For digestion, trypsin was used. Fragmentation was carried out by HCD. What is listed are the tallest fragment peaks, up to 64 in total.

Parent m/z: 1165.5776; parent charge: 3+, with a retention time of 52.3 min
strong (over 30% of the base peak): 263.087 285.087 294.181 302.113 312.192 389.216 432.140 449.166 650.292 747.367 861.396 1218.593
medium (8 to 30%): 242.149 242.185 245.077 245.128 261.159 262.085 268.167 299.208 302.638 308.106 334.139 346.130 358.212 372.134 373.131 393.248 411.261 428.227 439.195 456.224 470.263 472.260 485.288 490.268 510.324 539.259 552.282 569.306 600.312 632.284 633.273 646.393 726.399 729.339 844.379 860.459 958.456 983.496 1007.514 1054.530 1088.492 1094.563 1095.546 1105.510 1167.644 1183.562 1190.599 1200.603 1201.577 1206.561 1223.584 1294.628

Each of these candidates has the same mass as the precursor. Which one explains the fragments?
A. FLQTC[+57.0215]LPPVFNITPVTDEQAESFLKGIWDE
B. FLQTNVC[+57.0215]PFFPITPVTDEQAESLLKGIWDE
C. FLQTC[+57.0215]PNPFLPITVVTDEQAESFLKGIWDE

Best fit: C
The matched b and y ions number 12 for A, 7 for B and 16 for C.

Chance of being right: 0.99
Explained peaks:
294.181	PIT-H2O internal
449.166	y3
747.367	y6
302.113	WD internal
1218.593	b10
263.087	y2
312.192	PIT internal
861.396	b7
389.216	b3
650.292	b5
1201.577	b10-NH3
860.459	y7
411.261	PITV internal
358.212	PFL internal
569.306	PNPFL internal
632.284	b5-H2O
245.128	PF internal
372.134	C[+57.0215]PN internal
456.224	PNPF internal
261.159	b2
1007.514	y8
1094.563	y9
245.077	y2-H2O
1200.603	b10-H2O
472.260	b4-H2O
729.339	b6-H2O
510.324	PITVV internal
1105.510	b9
1088.492	b9-NH3
490.268	b4
844.379	b7-NH3
958.456	b8
633.273	b5-NH3
485.288	KGIW internal
262.085	TC[+57.0215] internal
242.149	LQ internal
299.208	LKG internal
539.259	y9-NH3²⁺
242.185	LK internal
1223.584	y10
1190.599	a10
1206.561	y10-NH3
1294.628	y11